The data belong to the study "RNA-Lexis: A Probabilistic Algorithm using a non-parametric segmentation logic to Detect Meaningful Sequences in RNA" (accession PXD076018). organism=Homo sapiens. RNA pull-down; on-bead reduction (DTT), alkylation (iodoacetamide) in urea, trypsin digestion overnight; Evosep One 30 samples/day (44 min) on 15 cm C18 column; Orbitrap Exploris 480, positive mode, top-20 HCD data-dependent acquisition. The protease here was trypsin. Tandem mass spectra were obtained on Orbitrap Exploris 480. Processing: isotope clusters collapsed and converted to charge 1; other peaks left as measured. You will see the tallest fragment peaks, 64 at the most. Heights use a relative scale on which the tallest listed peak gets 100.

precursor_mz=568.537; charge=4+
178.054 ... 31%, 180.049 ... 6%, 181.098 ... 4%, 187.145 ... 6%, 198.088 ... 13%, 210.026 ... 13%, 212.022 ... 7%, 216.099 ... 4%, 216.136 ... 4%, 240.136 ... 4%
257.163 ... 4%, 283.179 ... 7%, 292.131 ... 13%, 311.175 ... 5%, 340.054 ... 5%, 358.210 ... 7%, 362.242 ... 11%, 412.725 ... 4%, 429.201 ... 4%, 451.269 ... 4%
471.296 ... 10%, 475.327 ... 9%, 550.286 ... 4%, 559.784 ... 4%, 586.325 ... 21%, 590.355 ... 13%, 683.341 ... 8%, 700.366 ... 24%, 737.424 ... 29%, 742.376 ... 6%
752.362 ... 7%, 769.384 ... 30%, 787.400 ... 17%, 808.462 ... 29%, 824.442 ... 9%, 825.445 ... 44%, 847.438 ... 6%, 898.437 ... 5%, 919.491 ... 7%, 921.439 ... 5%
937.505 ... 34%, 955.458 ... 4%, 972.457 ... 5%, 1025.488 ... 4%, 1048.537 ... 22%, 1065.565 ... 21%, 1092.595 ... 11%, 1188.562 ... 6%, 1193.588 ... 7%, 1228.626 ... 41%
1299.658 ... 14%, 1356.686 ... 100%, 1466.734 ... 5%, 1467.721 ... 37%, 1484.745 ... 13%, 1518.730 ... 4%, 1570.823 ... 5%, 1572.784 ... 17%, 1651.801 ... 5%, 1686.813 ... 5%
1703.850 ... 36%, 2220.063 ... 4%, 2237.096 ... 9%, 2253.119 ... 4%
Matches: {"KQTIDNSQGAYQEAFDISKK": "99%"}
Modified residues: none
Elemental formula: C98H155N27O35
Calculated mass: 2270.1179 Da
Intensity explained: 65%
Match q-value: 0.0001
Protein match: 14-3-3 protein theta (YWHAQ, P27348)
Measured neutral mass: 2270.119 Da
Order not fixed by the main ion series: K1-Q2, S18-K20
Explained peaks:
| m/z | ion |
|---|---|
| 362.242 | y3 |
| 475.327 | y4 |
| 590.355 | y5 |
| 737.424 | y6 |
| 808.462 | y7 |
| 937.505 | y8 |
| 1065.565 | y9 |
| 1228.626 | y10 |
| 1299.658 | y11 |
| 1356.686 | y12 |
| 1484.745 | y13 |
| 257.163 | b2 |
| 358.210 | b3 |
| 471.296 | b4 |
| 586.325 | b5 |
| 700.366 | b6 |
| 787.400 | b7 |
| 955.458 | b17 2+ |
| 919.491 | y8-H2O |
| 1048.537 | y9-NH3 |
| 1466.734 | y13-H2O |
| 1467.721 | y13-NH3 |
| 240.136 | b2-NH3 |
| 683.341 | b6-NH3 |
| 769.384 | b7-H2O |
| 898.437 | b8-NH3 |
| 1188.562 | b11-H2O |
| 198.088 | internal SQ-H2O |
| 216.099 | internal SQ |
| 216.136 | internal SK |
| 292.131 | internal YQ |